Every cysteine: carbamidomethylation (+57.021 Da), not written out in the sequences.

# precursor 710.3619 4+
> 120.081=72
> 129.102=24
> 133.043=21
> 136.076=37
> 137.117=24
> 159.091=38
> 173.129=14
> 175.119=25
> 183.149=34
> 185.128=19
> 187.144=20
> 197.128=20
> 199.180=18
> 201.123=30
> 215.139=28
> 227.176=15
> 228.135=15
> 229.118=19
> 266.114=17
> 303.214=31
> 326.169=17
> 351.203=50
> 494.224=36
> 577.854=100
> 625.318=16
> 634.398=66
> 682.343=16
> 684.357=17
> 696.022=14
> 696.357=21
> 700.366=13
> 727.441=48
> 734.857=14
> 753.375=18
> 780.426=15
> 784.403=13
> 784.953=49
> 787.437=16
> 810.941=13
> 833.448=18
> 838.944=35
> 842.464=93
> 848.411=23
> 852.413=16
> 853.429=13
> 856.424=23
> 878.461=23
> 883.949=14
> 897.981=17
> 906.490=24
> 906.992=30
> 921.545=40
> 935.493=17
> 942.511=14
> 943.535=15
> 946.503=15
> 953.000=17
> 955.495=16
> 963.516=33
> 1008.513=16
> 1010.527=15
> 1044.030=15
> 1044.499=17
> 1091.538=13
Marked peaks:
y1	175.12
y2	303.21
y10^2+	577.85
y11^2+	634.40
y12^2+	727.44
y13^2+	784.95
y14^2+	842.46
y15^2+	906.49
y16^2+	963.52
y17^3+	696.02
b6	625.32
b7	682.34
b8	753.38
y14-H2O^2+	833.45
y15-NH3^2+	897.98
b3-H2O	266.11
b5-H2O	494.22
internal PID	326.17
Imm-C(cam)	133.04
Imm-W	159.09
y17^3+ isotope	696.36
y15^2+ isotope	906.99
ID: EGPIDLGACNQDDWISAVRPVIEKR
Estimated probability: 99%
Molecular formula: C122H196N36O40S
Calculated mass: 2837.4130 Da
Share of listed intensity explained: 45%
Cleavages seen: 12 of 24
From protein: Ubiquitin carboxyl-terminal hydrolase isozyme L5 (UCHL5, Q9Y5K5)
Location: 183-207
Residues whose order the peaks leave open: E1-L6, S16-E23

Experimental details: The biological source of the sample is Homo sapiens. Recorded for this sample: material: prostate tissue, FFPE radical prostatectomy; extract: whole cell protein extract, FASP digest; method: super-SILAC spike-in, SAX fractionation, Q Exactive. Proteolysis: trypsin. Fragment ions were generated by HCD.